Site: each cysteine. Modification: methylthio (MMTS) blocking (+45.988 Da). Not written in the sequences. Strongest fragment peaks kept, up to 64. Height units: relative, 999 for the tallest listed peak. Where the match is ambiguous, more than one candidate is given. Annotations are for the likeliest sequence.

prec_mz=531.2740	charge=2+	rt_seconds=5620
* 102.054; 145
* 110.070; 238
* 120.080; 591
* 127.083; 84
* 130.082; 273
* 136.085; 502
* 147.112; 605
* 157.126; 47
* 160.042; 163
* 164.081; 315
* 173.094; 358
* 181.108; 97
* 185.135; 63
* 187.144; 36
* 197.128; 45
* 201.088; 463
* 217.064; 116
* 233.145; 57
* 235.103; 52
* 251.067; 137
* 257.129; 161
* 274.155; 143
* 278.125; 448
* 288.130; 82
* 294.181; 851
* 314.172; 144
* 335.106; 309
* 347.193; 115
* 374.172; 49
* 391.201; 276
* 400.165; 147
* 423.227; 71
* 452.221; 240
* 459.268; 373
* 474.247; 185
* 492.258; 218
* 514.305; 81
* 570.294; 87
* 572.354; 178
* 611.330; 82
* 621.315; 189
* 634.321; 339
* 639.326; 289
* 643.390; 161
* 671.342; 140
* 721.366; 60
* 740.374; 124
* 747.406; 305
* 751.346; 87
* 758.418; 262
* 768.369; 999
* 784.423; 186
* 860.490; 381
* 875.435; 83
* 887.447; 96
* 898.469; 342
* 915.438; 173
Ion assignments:
147.112 → y1
294.181 → y2
423.227 → y3
570.294 → y4
671.342 → y5
784.423 → y6
898.469 → y7
164.081 → b1
278.125 → b2
492.258 → b4
639.326 → b5
768.369 → b6
915.438 → b7
474.247 → b4-H2O
621.315 → b5-H2O
751.346 → b6-NH3
136.085 → a1
611.330 → a5
740.374 → a6
887.447 → a7
102.054 → imm(E)
110.070 → imm(H)
120.080 → imm(F)
Proposed peptide: [Delta:H(2)C(2)]-HNITFEFK [90%]
Mods: an acetaldehyde adduct on the N-terminus | Theoretical neutral mass: 1060.5342 Da | Backbone bonds with an ion: 7 of 7 | Measured neutral mass: 1060.533 Da | Residues whose order the peaks leave open: none

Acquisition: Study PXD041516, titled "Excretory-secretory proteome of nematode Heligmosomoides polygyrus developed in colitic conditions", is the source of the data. The sample was taken from Heligmosomoides polygyrus bakeri. The protease here was trypsin. Which instrument? LTQ Orbitrap Elite.